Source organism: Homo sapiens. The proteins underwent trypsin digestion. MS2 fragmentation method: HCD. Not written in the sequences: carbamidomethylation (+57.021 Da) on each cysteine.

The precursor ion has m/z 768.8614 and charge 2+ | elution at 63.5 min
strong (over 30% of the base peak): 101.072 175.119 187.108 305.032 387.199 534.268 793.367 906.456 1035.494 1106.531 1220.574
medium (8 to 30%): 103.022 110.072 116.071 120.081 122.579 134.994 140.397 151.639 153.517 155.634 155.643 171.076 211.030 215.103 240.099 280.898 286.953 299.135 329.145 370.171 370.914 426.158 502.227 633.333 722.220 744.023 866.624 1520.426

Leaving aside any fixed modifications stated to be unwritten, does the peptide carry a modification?
Negative.

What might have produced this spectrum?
{"STQNAELCVFPDR": "99%"}

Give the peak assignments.
imm(Q) 101.072, imm(F) 120.081, b2-H2O+ 171.076, y1+ 175.119, b3-H2O+ 299.135, y3-NH3+ 370.171, y3+ 387.199, b5+ 502.227, y4+ 534.268, y5+ 633.333, y6+ 793.367, y7+ 906.456, y8+ 1035.494, y9+ 1106.531, y10+ 1220.574